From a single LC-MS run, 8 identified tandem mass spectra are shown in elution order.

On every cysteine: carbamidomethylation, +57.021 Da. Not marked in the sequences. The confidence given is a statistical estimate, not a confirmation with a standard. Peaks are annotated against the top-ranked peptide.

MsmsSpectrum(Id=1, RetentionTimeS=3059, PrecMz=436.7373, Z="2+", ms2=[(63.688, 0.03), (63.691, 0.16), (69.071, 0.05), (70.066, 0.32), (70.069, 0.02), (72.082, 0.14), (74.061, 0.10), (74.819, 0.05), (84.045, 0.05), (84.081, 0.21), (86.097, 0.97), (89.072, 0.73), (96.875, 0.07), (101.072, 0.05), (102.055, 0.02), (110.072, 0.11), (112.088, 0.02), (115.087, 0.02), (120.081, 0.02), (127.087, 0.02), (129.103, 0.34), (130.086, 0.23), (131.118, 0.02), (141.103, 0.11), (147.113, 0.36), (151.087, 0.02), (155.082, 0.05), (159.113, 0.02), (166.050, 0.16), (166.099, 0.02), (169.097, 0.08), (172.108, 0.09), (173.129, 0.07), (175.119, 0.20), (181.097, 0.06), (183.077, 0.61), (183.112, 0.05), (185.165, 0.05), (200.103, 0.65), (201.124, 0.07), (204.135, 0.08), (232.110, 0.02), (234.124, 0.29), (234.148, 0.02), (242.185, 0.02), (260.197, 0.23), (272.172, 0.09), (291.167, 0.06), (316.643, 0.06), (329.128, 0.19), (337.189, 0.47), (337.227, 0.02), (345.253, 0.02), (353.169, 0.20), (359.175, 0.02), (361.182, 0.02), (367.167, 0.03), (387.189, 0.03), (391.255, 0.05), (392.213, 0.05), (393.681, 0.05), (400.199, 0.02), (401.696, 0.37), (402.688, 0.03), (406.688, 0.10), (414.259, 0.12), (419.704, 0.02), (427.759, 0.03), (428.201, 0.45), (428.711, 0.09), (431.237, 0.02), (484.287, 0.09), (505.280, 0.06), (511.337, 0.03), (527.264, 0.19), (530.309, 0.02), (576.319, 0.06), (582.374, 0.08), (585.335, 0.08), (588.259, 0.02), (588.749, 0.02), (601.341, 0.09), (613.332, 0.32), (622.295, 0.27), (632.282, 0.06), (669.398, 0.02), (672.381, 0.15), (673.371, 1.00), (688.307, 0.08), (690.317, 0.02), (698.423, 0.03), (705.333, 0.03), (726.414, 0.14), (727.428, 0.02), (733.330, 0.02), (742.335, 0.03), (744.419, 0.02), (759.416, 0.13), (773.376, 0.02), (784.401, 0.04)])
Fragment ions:
673.371,y6
200.103,b2
183.077,b2-NH3
337.189,y6++
147.113,y1
129.103,y1-H2O
70.066,imm. P
130.086,y1-NH3
84.081,imm. K-NH3
329.128,internal-PAC
527.264,internal-PACVV
72.082,imm. V
172.108,a2
505.280,y4
576.319,y5
84.045,imm. Q-NH3
101.072,imm. Q
784.401,y7-NH3
359.175,internal-CVV
345.253,y3
Call: AQPACVVK (prob. 99%)
Chemical formula: C37H65N11O11S
Share of listed intensity explained: 40%
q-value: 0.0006

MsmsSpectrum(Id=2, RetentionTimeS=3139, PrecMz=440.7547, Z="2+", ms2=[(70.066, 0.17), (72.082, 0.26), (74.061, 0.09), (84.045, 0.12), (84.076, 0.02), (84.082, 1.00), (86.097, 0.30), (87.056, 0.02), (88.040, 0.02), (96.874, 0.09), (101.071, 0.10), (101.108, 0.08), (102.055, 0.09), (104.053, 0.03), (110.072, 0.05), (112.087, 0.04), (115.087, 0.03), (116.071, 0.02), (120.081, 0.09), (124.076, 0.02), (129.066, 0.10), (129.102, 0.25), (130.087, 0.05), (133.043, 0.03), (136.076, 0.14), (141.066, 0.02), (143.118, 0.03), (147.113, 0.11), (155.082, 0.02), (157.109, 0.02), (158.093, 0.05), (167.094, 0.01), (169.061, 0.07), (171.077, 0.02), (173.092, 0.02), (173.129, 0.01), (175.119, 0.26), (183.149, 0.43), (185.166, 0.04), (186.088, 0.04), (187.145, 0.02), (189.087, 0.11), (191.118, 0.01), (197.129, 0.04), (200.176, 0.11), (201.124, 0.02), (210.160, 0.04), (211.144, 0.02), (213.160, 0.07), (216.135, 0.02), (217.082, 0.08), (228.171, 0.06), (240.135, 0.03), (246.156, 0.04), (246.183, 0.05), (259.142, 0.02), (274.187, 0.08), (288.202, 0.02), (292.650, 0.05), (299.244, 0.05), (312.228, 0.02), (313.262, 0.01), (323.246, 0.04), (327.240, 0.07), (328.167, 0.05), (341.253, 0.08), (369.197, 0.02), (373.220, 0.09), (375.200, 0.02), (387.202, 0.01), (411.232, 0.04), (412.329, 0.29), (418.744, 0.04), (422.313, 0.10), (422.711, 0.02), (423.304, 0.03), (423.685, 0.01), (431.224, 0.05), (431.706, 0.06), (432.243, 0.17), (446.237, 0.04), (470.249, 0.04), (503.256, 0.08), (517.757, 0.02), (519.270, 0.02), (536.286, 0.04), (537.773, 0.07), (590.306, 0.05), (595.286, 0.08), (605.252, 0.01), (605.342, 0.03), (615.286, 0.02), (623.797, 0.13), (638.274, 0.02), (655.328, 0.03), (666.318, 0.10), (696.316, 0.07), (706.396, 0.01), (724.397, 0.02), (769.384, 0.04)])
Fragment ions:
86.097,imm. L/I
175.119,y1
432.243,parent-NH3++
136.076,imm. Y
74.061,imm. T
158.093,y1-NH3
112.087,imm. R-NH3
605.342,b5
724.397,y6
157.109,y1-H2O
259.142,y2-NH3
706.396,b6
Call: RATYLTR (prob. 85%); else something unlisted (prob. 15%)
Chemical formula: C38H65N13O11
Share of listed intensity explained: 16%
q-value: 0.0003

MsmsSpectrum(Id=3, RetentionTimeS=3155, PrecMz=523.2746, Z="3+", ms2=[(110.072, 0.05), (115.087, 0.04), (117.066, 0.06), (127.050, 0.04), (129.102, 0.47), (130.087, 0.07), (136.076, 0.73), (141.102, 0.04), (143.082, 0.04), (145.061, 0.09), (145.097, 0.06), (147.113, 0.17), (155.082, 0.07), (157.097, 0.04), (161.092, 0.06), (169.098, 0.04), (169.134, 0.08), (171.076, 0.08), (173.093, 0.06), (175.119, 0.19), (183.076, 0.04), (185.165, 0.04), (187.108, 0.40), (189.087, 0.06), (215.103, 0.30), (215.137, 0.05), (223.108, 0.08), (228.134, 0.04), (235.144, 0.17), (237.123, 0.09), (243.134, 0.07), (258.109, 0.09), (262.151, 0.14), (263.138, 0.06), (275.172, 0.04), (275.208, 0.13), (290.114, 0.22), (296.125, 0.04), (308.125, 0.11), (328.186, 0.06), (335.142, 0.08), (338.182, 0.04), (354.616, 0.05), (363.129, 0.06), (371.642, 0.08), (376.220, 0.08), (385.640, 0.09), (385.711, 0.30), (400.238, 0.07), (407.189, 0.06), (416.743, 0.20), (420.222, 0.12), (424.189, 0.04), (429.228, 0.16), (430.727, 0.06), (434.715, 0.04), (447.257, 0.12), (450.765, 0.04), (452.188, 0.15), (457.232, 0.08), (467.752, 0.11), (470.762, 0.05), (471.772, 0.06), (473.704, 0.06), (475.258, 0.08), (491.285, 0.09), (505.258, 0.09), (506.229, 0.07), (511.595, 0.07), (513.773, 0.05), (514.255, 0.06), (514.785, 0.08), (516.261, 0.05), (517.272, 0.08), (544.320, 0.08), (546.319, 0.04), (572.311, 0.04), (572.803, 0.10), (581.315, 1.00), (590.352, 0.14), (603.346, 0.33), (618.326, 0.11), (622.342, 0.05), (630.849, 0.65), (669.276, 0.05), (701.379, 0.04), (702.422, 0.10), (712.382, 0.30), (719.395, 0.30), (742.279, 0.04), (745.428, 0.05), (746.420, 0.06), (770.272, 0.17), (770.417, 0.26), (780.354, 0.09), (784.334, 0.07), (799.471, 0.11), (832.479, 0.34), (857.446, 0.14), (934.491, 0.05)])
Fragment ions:
581.315,y10++
136.076,imm. Y
630.849,y11++
712.382,y12++
290.114,b3-H2O
175.119,y1
308.125,b3
618.326,y5
467.752,y8++
572.803,y10-NH3++
145.061,b2
517.272,parent-H2O+++
475.258,y12+++
117.066,a2
407.189,b4
746.420,y6
934.491,y8
516.261,y9-NH3++
622.342,y11-NH3++
572.311,y10-H2O++
127.050,b2-H2O
Call: GSYVLNSTKGEKER (prob. 99%)
Chemical formula: C66H110N20O24
Share of listed intensity explained: 34%
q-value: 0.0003

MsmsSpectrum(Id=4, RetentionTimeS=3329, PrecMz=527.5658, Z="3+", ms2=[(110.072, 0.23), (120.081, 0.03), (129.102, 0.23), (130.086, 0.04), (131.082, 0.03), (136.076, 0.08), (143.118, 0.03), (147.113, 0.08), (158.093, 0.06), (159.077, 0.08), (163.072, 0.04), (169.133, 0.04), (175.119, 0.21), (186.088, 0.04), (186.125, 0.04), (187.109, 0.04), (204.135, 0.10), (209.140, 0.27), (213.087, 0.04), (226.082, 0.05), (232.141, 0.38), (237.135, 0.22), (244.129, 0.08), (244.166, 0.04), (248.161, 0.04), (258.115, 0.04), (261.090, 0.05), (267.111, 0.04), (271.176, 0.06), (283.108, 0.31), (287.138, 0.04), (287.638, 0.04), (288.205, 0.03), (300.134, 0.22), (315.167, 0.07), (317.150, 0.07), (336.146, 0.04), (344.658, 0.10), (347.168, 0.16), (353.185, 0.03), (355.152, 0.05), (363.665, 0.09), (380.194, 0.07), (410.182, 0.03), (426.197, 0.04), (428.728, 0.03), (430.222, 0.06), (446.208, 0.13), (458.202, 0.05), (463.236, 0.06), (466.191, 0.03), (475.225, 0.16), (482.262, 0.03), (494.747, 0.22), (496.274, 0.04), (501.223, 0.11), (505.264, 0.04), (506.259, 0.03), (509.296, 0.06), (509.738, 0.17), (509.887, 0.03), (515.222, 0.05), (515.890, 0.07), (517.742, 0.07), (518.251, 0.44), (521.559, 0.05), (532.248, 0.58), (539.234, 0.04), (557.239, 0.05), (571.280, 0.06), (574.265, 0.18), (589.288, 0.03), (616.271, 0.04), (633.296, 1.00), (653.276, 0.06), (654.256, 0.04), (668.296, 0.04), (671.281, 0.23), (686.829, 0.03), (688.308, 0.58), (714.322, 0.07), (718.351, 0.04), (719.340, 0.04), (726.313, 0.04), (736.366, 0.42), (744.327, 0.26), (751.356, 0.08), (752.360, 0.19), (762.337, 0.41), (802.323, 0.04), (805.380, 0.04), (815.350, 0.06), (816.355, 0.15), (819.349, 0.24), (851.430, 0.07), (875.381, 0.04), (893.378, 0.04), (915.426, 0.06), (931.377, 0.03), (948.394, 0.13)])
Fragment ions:
633.296,y6
688.308,b6
532.248,y5
762.337,y7
232.141,y2
744.327,y7-H2O
819.349,b7
671.281,b6-NH3
175.119,y1
574.265,b5
475.225,y4
347.168,y3
446.208,b4
948.394,b8
344.658,b6++
159.077,internal-TG
315.167,b3
317.150,y6++
158.093,y1-NH3
521.559,parent-H2O+++
458.202,y4-NH3
557.239,b5-NH3
515.222,y5-NH3
261.090,internal-EM
893.378,y8
186.088,internal-GQ
616.271,y6-NH3
802.323,b7-NH3
258.115,y5-NH3++
336.146,b6-NH3++
186.125,b2
287.638,b5++
131.082,internal-TG-CO
410.182,b7++
466.191,b8-NH3++
Call: KGEMQNMETGQDGR (prob. 99%)
Chemical formula: C60H101N21O25S2
Share of listed intensity explained: 49%
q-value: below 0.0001

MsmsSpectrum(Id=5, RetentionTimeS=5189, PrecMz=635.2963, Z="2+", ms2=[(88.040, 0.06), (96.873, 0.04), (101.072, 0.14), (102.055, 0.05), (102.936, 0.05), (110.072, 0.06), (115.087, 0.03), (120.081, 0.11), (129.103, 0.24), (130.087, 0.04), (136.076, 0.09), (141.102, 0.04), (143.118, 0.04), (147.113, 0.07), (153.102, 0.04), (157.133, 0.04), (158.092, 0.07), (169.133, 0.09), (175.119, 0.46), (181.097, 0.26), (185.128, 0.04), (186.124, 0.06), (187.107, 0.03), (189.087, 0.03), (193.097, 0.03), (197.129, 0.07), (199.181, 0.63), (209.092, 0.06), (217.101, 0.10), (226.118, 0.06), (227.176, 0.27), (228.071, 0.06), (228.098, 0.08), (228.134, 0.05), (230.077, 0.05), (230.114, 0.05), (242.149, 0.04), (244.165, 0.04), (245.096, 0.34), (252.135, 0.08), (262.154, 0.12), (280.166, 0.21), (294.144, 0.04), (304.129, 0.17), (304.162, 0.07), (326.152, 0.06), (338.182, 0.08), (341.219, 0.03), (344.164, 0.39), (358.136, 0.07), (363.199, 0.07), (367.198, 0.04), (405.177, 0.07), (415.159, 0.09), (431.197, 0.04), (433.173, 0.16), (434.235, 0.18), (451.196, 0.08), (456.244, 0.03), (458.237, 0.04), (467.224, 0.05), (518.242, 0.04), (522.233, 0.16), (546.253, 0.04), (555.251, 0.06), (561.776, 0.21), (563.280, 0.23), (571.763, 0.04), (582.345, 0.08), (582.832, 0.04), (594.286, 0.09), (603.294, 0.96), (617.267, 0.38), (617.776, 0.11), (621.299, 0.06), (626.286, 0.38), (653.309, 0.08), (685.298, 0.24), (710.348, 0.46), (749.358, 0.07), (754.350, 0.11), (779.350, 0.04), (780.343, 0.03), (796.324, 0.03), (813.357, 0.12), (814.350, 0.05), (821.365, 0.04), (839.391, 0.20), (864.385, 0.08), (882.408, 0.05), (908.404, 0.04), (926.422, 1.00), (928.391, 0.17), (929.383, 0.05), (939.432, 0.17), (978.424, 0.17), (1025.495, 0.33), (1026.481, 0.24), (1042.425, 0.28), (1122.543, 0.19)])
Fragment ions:
926.422,y8
603.294,parent-CH4SO++
175.119,y1
710.348,y6
344.164,b3
626.286,parent-H2O++
245.096,b2
1025.495,y9
181.097,b2-CH4SO
563.280,y5
280.166,b3-CH4SO
561.776,y10++
839.391,y7
1122.543,y10
434.235,y4
262.154,y2
120.081,imm. F
217.101,a2
363.199,y3
158.092,y1-NH3
326.152,b3-H2O
102.055,imm. E
908.404,y8-H2O
431.197,b4
367.198,b4-CH4SO
546.253,y5-NH3
Call: M[+15.9949]PVSEFEATSR (prob. 99%)
Chemical formula: C53H84N14O20S
Share of listed intensity explained: 49%
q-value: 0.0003
Probable co-eluting peptide: LLNDQYAM[+15.9949]ER, 2+, precursor 634.80. Ions: b2 227.176, y2 304.162, b3 341.219, y3 451.196, b4 456.244, y4 522.233, y5 685.298, y6 813.357, y7 928.391, y8 1042.425

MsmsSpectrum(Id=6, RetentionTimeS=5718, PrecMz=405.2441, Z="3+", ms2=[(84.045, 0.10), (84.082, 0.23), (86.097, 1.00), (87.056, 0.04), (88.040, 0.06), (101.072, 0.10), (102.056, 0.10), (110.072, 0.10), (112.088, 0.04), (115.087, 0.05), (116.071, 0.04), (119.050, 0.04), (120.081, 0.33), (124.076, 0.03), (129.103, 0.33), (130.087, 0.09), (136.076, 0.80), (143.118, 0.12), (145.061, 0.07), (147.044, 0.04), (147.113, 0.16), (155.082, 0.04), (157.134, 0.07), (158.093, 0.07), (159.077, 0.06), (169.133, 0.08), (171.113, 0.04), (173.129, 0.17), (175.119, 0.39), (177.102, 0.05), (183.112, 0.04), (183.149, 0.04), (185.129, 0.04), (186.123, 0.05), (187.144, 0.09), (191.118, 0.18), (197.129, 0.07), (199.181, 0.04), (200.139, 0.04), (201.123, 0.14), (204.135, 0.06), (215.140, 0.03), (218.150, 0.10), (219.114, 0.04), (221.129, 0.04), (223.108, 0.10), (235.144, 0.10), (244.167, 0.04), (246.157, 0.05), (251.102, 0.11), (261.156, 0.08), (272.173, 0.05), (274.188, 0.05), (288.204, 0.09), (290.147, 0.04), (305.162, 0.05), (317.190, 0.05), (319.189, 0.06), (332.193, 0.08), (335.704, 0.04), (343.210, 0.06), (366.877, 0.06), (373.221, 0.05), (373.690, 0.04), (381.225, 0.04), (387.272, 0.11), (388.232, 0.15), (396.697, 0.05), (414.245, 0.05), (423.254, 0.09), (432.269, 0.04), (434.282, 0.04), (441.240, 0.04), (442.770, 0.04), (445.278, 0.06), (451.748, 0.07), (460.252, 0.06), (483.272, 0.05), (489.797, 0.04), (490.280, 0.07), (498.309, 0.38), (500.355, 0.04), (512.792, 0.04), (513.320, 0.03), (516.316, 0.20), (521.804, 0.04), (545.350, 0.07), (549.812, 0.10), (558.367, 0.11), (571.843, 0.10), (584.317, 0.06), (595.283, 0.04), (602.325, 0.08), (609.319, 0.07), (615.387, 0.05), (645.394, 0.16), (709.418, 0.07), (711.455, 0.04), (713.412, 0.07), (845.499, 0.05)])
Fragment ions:
86.097,imm. L/I
175.119,y1
498.309,y9++
120.081,imm. F
191.118,a2
388.232,y4
101.072,imm. Q
84.045,imm. Q-NH3
571.843,y10++
713.412,b6
158.093,y1-NH3
317.190,y3
246.157,y2
711.455,y7
112.088,imm. R-NH3
434.282,y8++
219.114,b2
489.797,y9-NH3++
Call: AFQRPLIAAAR (prob. 99%)
Chemical formula: C55H92N18O13
Share of listed intensity explained: 32%
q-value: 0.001
Probable co-eluting peptide: RGSISTVELVR, 3+, precursor 406.24. Ions: y2 274.188, y3 387.272, b4 414.245, y4 516.316, b6 602.325, y5 615.387

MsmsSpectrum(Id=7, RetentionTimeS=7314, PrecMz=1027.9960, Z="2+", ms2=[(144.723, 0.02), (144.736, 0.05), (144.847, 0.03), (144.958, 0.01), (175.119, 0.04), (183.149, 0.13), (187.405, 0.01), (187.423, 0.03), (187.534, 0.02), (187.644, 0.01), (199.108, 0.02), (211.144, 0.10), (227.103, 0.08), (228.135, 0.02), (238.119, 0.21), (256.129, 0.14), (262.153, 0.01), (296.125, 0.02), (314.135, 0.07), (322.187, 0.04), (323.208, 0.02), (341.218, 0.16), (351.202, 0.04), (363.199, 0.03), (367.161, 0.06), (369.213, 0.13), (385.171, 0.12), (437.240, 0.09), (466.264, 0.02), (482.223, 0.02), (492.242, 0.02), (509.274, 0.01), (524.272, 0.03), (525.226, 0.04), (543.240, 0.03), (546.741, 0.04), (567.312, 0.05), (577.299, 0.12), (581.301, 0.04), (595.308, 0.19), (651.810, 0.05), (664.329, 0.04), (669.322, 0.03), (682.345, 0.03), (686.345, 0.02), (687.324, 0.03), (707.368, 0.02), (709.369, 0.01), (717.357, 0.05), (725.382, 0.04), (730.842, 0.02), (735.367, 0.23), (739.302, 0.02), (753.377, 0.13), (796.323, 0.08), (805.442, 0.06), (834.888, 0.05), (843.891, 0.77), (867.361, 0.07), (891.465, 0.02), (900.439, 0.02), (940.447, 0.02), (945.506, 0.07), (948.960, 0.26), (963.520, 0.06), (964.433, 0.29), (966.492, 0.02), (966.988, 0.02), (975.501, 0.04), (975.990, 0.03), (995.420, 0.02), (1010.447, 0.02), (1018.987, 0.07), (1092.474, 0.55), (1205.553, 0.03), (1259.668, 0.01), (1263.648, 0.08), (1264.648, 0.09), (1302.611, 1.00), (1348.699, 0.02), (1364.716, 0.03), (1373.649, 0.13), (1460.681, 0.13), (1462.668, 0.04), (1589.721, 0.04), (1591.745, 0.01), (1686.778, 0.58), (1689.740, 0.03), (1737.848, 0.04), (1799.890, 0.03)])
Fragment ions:
1302.611,y12
843.891,y16++
1686.778,y16
1092.474,y10
948.960,y18++
735.367,b8-H2O
238.119,b3-H2O
595.308,b6
341.218,a4
256.129,b3
183.149,internal-PL-CO
753.377,b8
1373.649,y13
369.213,b4
1460.681,y14
385.171,internal-PESA
577.299,b6-H2O
211.144,internal-PL
437.240,internal-PLPE
796.323,y7
227.103,internal-PE
867.361,y8
1018.987,parent-H2O++
314.135,internal-PES
945.506,b10-H2O
963.520,b10
651.810,y12++
834.888,y16-H2O++
567.312,a6
351.202,b4-H2O
725.382,a8
1589.721,y15
175.119,y1
546.741,y10++
664.329,b7-H2O
524.272,internal-PLPES
682.345,b7
1205.553,y11
687.324,y13++
363.199,y3
199.108,internal-TP
730.842,y14++
739.302,y6
492.242,y4
940.447,y18-NH3++
995.420,y9
900.439,y17++
296.125,internal-PES-H2O
228.135,a3
466.264,b5
482.223,internal-PESAP
1259.668,b13
262.153,y2
Call: GTPLPESAPLPQAGSCETSR (prob. 99%)
Chemical formula: C85H139N25O32S
Share of listed intensity explained: 82%
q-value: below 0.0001

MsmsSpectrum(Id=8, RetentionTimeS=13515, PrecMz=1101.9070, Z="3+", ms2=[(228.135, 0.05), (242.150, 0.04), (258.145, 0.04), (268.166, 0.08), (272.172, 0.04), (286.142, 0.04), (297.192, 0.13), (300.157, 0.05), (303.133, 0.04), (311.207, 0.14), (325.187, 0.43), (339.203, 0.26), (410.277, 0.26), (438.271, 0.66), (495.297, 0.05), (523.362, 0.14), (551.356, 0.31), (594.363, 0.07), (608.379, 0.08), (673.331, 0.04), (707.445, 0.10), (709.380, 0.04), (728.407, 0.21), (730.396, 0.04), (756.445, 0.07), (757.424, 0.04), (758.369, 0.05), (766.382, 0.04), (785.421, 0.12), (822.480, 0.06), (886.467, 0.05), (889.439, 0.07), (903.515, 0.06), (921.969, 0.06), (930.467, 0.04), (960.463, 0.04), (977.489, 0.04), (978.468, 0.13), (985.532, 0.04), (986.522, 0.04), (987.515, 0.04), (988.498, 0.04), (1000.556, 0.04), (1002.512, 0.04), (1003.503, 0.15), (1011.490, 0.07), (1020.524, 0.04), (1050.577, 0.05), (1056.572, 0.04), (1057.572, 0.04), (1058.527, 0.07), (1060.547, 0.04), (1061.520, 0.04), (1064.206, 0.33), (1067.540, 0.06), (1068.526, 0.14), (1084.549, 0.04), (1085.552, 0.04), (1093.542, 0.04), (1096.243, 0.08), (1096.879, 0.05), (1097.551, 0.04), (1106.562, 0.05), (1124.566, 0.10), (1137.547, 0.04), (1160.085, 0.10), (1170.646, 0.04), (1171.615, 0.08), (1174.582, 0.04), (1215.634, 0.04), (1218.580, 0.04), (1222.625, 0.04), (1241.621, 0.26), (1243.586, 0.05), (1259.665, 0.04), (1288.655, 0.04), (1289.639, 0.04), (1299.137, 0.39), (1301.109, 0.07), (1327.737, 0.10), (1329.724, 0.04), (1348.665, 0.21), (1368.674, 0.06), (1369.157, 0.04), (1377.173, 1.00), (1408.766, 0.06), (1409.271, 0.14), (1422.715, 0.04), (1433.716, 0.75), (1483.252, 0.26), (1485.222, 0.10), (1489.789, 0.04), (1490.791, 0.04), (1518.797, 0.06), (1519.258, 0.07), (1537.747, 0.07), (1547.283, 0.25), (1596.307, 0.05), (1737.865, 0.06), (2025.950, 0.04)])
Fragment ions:
1377.173,y25++
1433.716,y26++
438.271,b5
325.187,internal-PGAV
1299.137,y23++
1064.206,y30+++
551.356,b6
1483.252,y27++
339.203,b4
1241.621,y22++
410.277,a5
1547.283,y29++
1348.665,y24++
728.407,y7
1003.503,y18++
523.362,a6
311.207,a4
785.421,y14++
1124.566,y20++
707.445,b8
1160.085,y21++
268.166,b3
1171.615,y11
608.379,b7
1058.527,y10
1518.797,b15
822.480,b9
921.969,y17++
1368.674,y25-NH3++
228.135,internal-GAV
300.157,internal-DAL
495.297,internal-PGAVIG
1222.625,b23-NH3++
1490.791,a15
272.172,y2
1288.655,b24++
930.467,y9
242.150,internal-IQ
985.532,b10
1057.572,b11 M+1
1422.715,b27-NH3++
1056.572,b11
Call: LPGAVIGVDYALEYGTDRLEIQSDALTGNPR (prob. 98%)
Chemical formula: C145H231N39O49
Share of listed intensity explained: 70%
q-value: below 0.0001

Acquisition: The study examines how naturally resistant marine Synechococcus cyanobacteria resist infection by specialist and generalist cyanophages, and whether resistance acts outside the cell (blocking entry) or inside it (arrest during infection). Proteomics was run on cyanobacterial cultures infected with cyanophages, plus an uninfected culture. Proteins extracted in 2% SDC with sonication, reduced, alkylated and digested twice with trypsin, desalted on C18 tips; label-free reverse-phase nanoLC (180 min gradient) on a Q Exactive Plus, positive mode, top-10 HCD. Enzymatic digestion was performed using trypsin. The method of fragmentation was HCD.